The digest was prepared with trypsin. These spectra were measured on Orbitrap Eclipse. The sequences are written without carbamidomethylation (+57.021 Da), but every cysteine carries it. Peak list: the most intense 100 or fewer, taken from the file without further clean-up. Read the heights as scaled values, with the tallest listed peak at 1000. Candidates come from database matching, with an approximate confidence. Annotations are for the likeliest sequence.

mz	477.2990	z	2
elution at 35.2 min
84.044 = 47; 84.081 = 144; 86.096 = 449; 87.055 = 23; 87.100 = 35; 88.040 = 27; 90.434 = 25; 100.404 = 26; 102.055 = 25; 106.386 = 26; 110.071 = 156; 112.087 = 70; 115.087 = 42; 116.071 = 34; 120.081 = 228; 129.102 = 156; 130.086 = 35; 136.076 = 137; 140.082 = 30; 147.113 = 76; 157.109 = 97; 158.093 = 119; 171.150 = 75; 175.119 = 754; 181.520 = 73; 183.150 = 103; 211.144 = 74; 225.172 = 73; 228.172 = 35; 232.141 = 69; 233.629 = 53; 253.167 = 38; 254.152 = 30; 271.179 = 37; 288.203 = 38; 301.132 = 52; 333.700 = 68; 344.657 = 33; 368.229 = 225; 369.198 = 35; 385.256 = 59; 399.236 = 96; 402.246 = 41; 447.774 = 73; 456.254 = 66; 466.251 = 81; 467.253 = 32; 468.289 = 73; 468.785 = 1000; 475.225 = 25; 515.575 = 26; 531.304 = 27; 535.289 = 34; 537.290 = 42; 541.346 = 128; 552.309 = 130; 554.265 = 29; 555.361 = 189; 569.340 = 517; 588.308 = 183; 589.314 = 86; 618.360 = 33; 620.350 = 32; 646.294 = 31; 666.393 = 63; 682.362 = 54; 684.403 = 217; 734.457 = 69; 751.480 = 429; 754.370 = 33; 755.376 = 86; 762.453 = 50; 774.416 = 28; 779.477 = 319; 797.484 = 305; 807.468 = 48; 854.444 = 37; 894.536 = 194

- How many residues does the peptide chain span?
  8 amino acid residues.

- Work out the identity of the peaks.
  {"175.119": "y1 +R", "288.203": "y2 +L", "385.256": "y3 +P", "555.361": "y5 +GL", "684.403": "y6 +E", "797.484": "y7 +L", "399.236": "b3 +RLE", "456.254": "b4 +G", "569.340": "b5 +L", "666.393": "b6 +P", "333.700": "b6 2+", "779.477": "b7 +L", "157.109": "y1-H2O", "158.093": "y1-NH3", "271.179": "y2-NH3", "368.229": "y3-NH3", "253.167": "b2-NH3", "552.309": "b5-NH3", "762.453": "b7-NH3", "541.346": "a5", "751.480": "a7", "468.289": "precursor-H2O 2+", "468.785": "precursor-NH3 2+", "183.150": "int. LP-CO", "211.144": "int. LP", "84.044": "imm E-H2O", "86.096": "imm L/I", "102.055": "imm E", "112.087": "imm R-NH3", "87.100": "imm L/I isotope"}

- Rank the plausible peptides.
  RLEGLPLR
Probability correct: 99%

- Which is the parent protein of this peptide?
  RNA recognition motif-containing protein (TGME49_291330, A0A125YM76), residues 182 to 189.

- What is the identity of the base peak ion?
  m/z 468.785 is precursor-NH3 2+: the whole peptide after loss of ammonia.

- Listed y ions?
  y1, y2, y3, y5, y6 and y7.